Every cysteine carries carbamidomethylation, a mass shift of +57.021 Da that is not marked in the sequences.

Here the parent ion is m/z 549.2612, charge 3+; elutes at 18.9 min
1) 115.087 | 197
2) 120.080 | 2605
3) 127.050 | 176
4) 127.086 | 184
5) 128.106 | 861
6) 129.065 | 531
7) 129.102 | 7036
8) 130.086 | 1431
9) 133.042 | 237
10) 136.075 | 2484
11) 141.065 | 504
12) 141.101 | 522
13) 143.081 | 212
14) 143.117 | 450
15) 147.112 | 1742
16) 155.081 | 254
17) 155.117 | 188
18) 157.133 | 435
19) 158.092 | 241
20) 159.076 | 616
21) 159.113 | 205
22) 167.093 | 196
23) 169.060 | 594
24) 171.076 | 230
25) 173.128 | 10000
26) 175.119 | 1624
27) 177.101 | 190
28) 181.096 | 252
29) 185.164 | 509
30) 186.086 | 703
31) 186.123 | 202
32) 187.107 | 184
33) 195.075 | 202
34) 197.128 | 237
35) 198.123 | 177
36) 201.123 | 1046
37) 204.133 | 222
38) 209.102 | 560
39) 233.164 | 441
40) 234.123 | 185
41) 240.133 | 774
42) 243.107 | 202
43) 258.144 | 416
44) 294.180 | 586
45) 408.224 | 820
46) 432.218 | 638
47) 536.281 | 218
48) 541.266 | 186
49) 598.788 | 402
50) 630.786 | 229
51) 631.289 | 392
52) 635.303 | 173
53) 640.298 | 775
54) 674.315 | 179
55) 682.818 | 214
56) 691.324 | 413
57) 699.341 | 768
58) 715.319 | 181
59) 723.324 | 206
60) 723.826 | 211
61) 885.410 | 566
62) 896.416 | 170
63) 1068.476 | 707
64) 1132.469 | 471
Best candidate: SIGQKGDNM(ox)YQNFK
How sure: almost certain
Runners-up: n/a
Molecular formula: C70H108N20O24S
Theoretical neutral mass: 1644.7566 Da
Precursor mass error: +3.1 ppm
Explained intensity: 70%
Bond coverage: 9 of 13
Source protein: PsbP C-terminal domain-containing protein (PTTT1_LOCUS44859, A0A8J9T4G4)
Residues: 206-219
Neutral mass: 1644.762 Da
Order taken from the database: S1-I2, G6-M9
What each peak is: 147.11 y1; 294.18 y2; 408.22 y3; 536.28 y4; 699.34 y5; 1132.47 y9; 630.79 y10 2+; 723.32 y12 2+; 201.12 b2; 258.14 b3; 129.10 y1-H2O; 130.09 y1-NH3; 1068.48 y9-CH4SO; 598.79 y10-CH4SO 2+; 691.32 y12-CH4SO 2+; 240.13 b3-H2O; 173.13 a2; 158.09 GQ-CO internal; 186.09 GQ internal; 186.12 KG internal; 243.11 QN internal; 120.08 imm(F); 136.08 imm(Y); 723.83 y12 2+ isotope

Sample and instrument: Source species: Phaeodactylum tricornutum. The peptides result from digestion with trypsin. MS used: Q Exactive Plus.